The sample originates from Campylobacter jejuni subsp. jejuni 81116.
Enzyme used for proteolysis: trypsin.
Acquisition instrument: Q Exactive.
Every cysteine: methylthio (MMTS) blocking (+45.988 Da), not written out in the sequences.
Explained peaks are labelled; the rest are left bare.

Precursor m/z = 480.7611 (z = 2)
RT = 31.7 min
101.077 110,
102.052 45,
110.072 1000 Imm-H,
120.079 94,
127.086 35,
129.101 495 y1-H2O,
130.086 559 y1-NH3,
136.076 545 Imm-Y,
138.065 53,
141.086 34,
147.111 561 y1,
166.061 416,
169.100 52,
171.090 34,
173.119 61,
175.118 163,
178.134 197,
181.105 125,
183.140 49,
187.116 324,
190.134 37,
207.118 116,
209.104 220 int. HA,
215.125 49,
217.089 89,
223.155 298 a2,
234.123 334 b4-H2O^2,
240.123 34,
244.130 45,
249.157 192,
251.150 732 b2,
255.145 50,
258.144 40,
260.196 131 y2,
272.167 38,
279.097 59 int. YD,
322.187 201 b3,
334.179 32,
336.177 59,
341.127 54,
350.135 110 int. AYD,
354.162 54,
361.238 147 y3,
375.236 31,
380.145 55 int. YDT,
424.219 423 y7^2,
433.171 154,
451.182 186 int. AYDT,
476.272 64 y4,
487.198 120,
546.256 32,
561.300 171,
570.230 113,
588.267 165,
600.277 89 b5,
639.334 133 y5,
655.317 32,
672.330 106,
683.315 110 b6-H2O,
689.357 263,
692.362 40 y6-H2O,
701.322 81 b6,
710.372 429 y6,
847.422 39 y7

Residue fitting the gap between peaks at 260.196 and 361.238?
The peaks are 101.042 apart, matching threonine (T) with residue mass 101.048.

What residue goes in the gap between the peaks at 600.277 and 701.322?
They sit 101.045 apart, and that matches threonine (T) (residue mass 101.048).

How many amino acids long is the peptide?
8 residues in total.

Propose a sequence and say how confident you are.
LHAYDTIK
Confidence in the match: 99%

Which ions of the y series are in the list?
y1, y2, y3, y4, y5, y6 and y7.